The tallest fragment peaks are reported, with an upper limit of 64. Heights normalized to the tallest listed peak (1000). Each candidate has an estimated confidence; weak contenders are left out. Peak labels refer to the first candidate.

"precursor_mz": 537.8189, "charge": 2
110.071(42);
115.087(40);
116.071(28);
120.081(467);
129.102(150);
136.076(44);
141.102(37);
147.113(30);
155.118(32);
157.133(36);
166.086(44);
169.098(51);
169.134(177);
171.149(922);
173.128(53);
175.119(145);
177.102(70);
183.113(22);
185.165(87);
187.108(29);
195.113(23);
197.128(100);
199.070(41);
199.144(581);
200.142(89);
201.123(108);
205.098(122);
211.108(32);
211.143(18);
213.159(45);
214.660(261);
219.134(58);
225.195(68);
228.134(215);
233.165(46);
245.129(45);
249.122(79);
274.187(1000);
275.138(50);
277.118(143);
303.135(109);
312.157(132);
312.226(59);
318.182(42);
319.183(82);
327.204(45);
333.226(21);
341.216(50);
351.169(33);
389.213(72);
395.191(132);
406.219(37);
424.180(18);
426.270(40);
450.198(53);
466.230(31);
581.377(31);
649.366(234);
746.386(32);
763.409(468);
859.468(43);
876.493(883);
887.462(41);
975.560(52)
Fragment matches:
120.081  F immonium
171.149  a2
175.119  y1
185.165  int(VL-CO)
199.144  b2
213.159  int(VL)
228.134  int(LN)
274.187  y2
312.226  b3
327.204  int(VLN)
341.216  int(LNI)
389.213  y3
426.270  b4
649.366  y5
746.386  y6-NH3
763.409  y6
859.468  y7-NH3
876.493  y7
975.560  y8
Candidate: VVLNIFDVR
Certainty: 0.99
Theoretical neutral mass: 1073.6233 Da
Cleavages seen: 7 of 8
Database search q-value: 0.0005
Measured neutral mass: 1073.623 Da
Stretches of unproven order: I5-F6

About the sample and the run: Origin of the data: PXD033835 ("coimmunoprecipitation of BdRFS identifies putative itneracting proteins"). Taxon: Brachypodium distachyon. Recorded for this sample: material: leaf; health: healthy; extract: co-immunoprecipitation eluate, in-gel trypsin digest. Enzyme: trypsin. Instrument = Q Exactive HF. Fragment m/z values are singly charged equivalents where a charge could be assigned, and as recorded otherwise.